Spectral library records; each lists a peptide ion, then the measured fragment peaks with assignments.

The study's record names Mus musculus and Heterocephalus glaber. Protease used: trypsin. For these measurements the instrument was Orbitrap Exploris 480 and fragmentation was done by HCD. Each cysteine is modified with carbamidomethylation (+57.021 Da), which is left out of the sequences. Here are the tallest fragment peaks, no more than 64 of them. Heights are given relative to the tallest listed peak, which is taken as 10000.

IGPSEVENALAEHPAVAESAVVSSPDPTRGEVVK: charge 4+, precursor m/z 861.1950
110.071   3166 [imm H],
127.087   1615 [GP-CO internal],
129.103   1429 [y1-H2O+],
130.086   1281 [y1-NH3+],
147.113   3030 [y1+],
155.082   1546 [GP internal],
185.092   1901 [PS internal],
227.928   4672,
227.960   4609,
242.114   1466 [GPS internal],
246.181   1853 [y2+],
268.166   1295 [b3+],
296.125   1486 [PSE-H2O internal],
314.136   2044 [PSE internal],
353.146   1871,
371.157   1910 [GPSE internal],
413.204   1745 [PSEV internal],
443.262   7094 [y8++],
549.299   2084 [y10++],
592.818   1933 [y11++],
636.332   2106 [y12++],
685.867   2436 [y13++],
699.036   2696 [y21+++],
745.387   1764,
761.399   1374,
811.418   1266 [y24+++],
811.757   2382 [y24+++ M+1],
814.424   3032 [y16++],
818.673   4540 [y32++++],
818.920   10000 [y32++++ M+1],
819.172   9743 [y32++++ M+2],
833.177   2611,
833.419   2170,
849.118   1301 [y25+++],
852.432   3960,
879.458   1372,
885.518   4860 [y8+],
910.808   2746 [y27+++],
914.480   2772 [y18++],
951.481   2285 [b19++],
953.822   6984 [y28+++],
964.011   1437 [y19++],
986.832   2397 [y29+++],
987.188   7198,
999.531   1430 [y20++],
1029.880   2969,
1030.505   3358,
1030.865   1279,
1048.066   9929 [y21++],
1053.540   1341,
1058.877   2697 [y31+++],
1062.537   1392,
1091.563   1453,
1097.600   6880 [y10+],
1110.233   2083 [y33+++],
1116.589   2339 [y22++],
1125.559   1272,
1181.117   1992 [y23++],
1181.588   2923,
1184.631   2664 [y11+],
1216.615   4242 [y24++],
1271.664   4997 [y12+],
1273.677   2389,
1370.717   2646 [y13+]
Chance of being right: 99%

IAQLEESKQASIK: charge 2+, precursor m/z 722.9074
113.722   912,
147.113   1036 [y1+],
157.134   1688 [a2+],
185.128   1458 [b2+],
200.104   2241 [AQ internal],
227.505   881,
227.952   7109,
247.859   937,
313.189   8809 [b3+],
347.225   985 [y3+],
398.275   955,
418.264   1174 [y4+],
473.284   948,
510.276   991 [y9++],
544.290   972,
546.328   1217 [y5+],
566.816   2483 [y10++],
621.840   4375 [y11-H2O++],
622.332   7271 [y11-NH3++],
630.847   2076 [y11++],
635.419   978,
666.365   4937 [y12++],
714.630   980,
761.457   4614 [y7+],
872.496   1494 [y8-H2O+],
890.494   4414 [y8+],
1001.513   1118 [y9-H2O+],
1019.535   10000 [y9+],
1132.614   7559 [y10+],
1133.639   2476,
1260.698   1373 [y11+]
Chance of being right: 99%

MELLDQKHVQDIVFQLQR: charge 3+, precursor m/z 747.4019
129.103   996,
175.120   1304 [y1+],
183.978   817,
188.074   1980,
215.138   1100,
227.944   10000,
233.097   5288 [a2+],
261.091   9102 [b2+],
367.064   891,
374.175   3777 [b3+],
416.264   1348 [y3+],
544.315   1741 [y4+],
604.321   1731,
669.329   1943 [b11++],
691.386   5659 [y5+],
717.395   1063,
790.455   4043 [y6+],
811.452   1262 [y13-NH3++],
819.967   1866 [y13++],
834.476   1106,
858.384   1099,
877.476   2852 [y14++],
903.545   3318 [y7+],
934.016   3743 [y15++],
934.511   5176 [y15++ M+1],
977.487   1499 [b8-H2O+],
990.559   3208 [y16++],
1018.568   3445 [y8+],
1055.064   1415 [y17++],
1146.639   4219 [y9+],
1245.704   3811 [y10+],
1382.749   2832 [y11+],
1852.435   1014
Chance of being right: 99%

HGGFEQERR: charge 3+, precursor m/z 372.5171
110.071   9429 [imm H],
112.088   430 [imm R-NH3],
120.081   1860 [imm F],
129.102   776,
166.115   671 [y2++],
174.666   348,
175.119   1895 [y1+],
177.103   617,
195.088   768 [b2+],
227.923   830,
227.954   2266,
247.213   329,
262.120   506 [GGF internal],
294.666   623 [y4++],
314.193   618 [y2-NH3+],
331.221   603 [y2+],
359.186   483 [y5++],
399.179   1356 [b4+],
432.720   405 [y6++],
443.237   1099 [y3-NH3+],
461.232   1109 [y7++],
480.224   550,
481.234   784 [y8-NH3++],
489.742   10000 [y8++],
528.222   428 [b5+],
554.265   630,
571.296   922 [y4-NH3+],
588.273   646,
630.327   470,
659.811   344,
700.336   816 [y5-NH3+],
804.390   507,
822.379   819
Chance of being right: 99%

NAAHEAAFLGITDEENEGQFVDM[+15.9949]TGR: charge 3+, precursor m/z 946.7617
120.081   967 [imm F],
129.102   947,
198.284   880,
227.920   4985,
227.958   10000,
394.189   1087 [b4+],
416.226   1490 [y4-CH4SO+],
480.225   1713 [y4+],
523.229   2349 [b5+],
531.259   1721,
594.261   1366 [b6+],
595.257   5547 [y5+],
630.327   1503 [y6-CH4SO+],
665.304   4104 [b7+],
694.319   3057 [y6+],
777.387   2303 [y7-CH4SO+],
791.396   1172,
798.361   1049,
812.369   4514 [b8+],
841.389   4993 [y7+],
925.452   3752 [b9+],
962.487   2120,
982.478   5474 [b10+],
1026.472   4375 [y9+],
1091.518   1060 [y10-CH4SO+],
1095.558   1943 [b11+],
1155.522   1293 [y10+],
1212.562   1185,
1269.562   2418 [y11+],
1398.620   1458 [y12+],
2698.200   986,
2792.133   1002
Chance of being right: 99%

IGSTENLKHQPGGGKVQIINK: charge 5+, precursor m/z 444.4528
110.071   735 [imm H],
117.066   1120 [GS-CO internal],
129.102   4392 [y1-H2O+],
130.087   1456 [y1-NH3+],
143.119   751 [a2+],
145.061   1086 [GS internal],
147.113   2122 [y1+],
171.114   1023 [b2+],
203.103   731 [TE-CO internal],
226.120   1215 [QP internal],
227.925   1272,
227.957   2108,
228.098   1190,
231.098   706 [TE internal],
244.129   1108 [y2-NH3+],
261.156   3486 [y2+],
266.125   918 [HQ internal],
348.132   707,
370.893   2722 [y11+++],
374.240   1425 [y3+],
386.128   731,
397.222   784 [PGGGK internal],
407.574   1282,
407.911   1284,
412.716   5708,
429.173   1744,
442.735   2603,
459.262   1035 [y13+++],
478.798   833 [y9++],
487.031   699,
487.327   1030 [y4+],
491.030   1090,
496.286   693 [PGGGKV internal],
498.245   1708,
501.965   853 [y14+++],
507.310   3293 [y10++],
508.531   804,
512.788   1210,
518.287   1161,
518.532   990,
522.788   1110,
523.039   722,
527.045   703,
527.293   934,
547.322   725 [y11-NH3++],
555.836   10000 [y11++],
571.997   1240,
577.674   2172 [y16+++],
604.325   815,
609.011   1158,
610.857   695,
611.356   1415 [y12-NH3++],
614.683   1207,
615.360   1738,
620.687   1407 [y17+++],
624.340   906,
654.372   1709 [y18+++],
688.391   711 [y13++],
705.370   788,
714.448   1177 [y6+],
737.427   1246,
849.425   2639,
1013.605   858 [y10+],
1110.663   955 [y11+]
Chance of being right: 99%